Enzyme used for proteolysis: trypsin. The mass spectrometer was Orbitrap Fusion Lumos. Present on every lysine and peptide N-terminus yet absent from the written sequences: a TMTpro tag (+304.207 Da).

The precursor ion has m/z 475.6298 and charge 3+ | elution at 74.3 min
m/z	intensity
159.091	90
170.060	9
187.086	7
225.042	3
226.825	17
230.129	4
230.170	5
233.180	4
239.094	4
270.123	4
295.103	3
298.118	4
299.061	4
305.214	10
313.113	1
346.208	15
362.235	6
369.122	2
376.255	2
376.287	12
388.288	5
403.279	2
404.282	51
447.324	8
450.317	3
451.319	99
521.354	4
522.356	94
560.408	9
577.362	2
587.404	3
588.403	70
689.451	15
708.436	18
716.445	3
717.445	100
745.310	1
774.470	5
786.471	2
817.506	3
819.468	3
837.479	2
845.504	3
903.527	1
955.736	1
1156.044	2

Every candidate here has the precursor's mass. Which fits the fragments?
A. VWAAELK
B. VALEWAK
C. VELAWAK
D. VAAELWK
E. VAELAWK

B. The b and y ions that match come to 2 for A, 8 for B, 6 for C, 2 for D and 4 for E.

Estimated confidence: confident, 98%
Peak annotations:
- 451.319: y1
- 522.356: y2
- 708.436: y3
- 837.479: y4
- 404.282: b1
- 588.403: b3
- 717.445: b4
- 903.527: b5
- 346.208: y3-NH3^2+
- 819.468: y4-H2O
- 376.287: a1
- 447.324: a2
- 560.408: a3
- 689.451: a4
- 159.091: imm(W)
- 305.214: whole tag